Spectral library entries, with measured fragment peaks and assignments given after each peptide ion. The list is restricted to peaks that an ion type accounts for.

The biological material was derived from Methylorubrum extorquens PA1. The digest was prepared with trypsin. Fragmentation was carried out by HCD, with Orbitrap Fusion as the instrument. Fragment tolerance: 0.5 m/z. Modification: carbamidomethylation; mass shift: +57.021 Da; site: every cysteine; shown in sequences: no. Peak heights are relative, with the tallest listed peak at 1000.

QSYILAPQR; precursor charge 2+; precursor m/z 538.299
    (136.2, 181) Imm-Y
    (175.1, 179) y1+
    (198.1, 185) b2-H2O+
    (216.0, 164) b2+
    (361.1, 149) b3-H2O+
    (379.2, 83) b3+
    (383.3, 117) y3-NH3+
    (400.2, 481) y3+
    (401.1, 74) y3+ 13C
    (471.2, 712) y4+
    (472.4, 109) y4+ 13C
    (475.3, 206) b4-NH3+
    (529.5, 791) parent-H2O++
    (584.4, 1000) y5+
    (585.4, 144) y5+ 13C
    (587.2, 67) b5-H2O+
    (697.6, 286) y6+
    (860.5, 336) y7+
    (861.5, 95) y7+ 13C
How sure: almost certain, 99%